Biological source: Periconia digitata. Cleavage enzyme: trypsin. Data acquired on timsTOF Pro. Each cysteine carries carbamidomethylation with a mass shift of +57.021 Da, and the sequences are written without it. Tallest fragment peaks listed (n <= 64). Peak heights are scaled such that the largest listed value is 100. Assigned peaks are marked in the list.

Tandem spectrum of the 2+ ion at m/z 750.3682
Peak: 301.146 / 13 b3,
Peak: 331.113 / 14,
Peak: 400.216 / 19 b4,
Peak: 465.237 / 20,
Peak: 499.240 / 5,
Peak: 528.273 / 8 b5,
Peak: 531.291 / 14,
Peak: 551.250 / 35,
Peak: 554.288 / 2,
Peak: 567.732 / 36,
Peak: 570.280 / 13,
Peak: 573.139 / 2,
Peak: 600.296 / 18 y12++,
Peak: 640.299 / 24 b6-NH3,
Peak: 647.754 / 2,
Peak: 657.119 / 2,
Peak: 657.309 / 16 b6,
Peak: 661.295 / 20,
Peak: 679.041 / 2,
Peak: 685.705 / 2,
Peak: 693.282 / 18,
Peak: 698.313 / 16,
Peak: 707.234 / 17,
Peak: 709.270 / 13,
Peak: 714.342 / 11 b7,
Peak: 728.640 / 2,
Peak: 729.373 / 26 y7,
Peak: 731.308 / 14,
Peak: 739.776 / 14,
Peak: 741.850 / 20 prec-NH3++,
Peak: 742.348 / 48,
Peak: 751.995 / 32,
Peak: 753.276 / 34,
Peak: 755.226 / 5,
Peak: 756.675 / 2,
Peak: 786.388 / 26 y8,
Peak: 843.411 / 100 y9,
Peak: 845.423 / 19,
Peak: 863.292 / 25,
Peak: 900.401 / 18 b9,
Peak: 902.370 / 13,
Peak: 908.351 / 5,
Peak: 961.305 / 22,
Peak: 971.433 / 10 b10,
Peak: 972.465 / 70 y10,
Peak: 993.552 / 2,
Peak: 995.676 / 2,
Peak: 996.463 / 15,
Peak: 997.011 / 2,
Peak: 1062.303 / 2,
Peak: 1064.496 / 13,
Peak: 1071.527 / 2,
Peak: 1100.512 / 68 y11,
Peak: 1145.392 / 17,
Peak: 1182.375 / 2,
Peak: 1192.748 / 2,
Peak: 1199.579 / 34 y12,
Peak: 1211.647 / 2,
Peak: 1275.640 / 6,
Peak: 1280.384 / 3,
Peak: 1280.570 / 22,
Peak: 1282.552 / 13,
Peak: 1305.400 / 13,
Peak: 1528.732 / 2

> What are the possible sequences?
SNVVQEGGEAPEVGK (prob. 99%)

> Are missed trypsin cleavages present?
No.

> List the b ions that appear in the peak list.
b3, b4, b5, b6, b7, b9 and b10.

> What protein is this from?
Uncharacterized protein (PDIGIT_LOCUS14861, A0A9W4XWZ5), residues 132 to 146.

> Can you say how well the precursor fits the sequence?
Using the theoretical m/z of 750.3705, one obtains an error of -3.0 ppm.